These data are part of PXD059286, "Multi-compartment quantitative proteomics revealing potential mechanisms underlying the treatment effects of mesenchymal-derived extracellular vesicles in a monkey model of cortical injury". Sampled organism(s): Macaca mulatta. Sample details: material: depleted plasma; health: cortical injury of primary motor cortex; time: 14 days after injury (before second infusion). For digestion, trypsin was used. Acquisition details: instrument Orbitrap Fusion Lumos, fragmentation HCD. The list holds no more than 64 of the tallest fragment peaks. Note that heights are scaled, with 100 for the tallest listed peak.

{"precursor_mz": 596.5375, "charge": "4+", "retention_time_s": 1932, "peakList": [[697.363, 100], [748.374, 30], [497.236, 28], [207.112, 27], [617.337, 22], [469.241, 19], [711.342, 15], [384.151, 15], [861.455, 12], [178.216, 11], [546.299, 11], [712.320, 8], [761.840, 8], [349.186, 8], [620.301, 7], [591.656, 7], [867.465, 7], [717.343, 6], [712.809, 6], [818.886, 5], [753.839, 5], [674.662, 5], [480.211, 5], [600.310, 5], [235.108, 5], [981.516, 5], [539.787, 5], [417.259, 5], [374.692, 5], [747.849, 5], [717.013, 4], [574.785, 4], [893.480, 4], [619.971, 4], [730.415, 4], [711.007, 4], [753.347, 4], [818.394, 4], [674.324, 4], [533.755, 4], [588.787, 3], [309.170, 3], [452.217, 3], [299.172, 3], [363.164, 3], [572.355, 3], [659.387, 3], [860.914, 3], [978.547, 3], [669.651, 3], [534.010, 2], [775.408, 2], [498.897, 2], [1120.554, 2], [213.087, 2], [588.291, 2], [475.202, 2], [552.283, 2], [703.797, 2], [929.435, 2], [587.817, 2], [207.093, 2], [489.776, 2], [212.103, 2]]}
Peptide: SFQYHSKEQQC[+57.0215]VIMAENRK (secure)
Monoisotopic mass: 2382.1209 Da; Explained intensity: 36%; Backbone bonds with an ion: 11 of 18; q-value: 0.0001; Organism: Macaca mulatta; Observed mass: 2382.121 Da; Order not shown by the fragments: S1-F2, S6-Q10, N17-K19
Fragment ions:
ion	m/z
y6	748.374
a2	207.112
y5	617.337
y7	861.455
y4	546.299
b12++	761.840
y15+++ isotope	620.301
y17+++ isotope	717.343
y16+++ isotope	674.662
y5-NH3	600.310
b2	235.108
y3	417.259
y6++	374.692
y17+++	717.013
y15+++	619.971
b13++	818.394
y16+++	674.324
y5++	309.170
b3	363.164
y14++	860.914
y9	1120.554
b11+++	475.202
b11-NH3++	703.797
Probably co-isolated: DPNGLPPEAQR/2 at m/z 597.30, with b2 213.087, b4 384.151, b5 497.236, y6 697.363, y8 867.465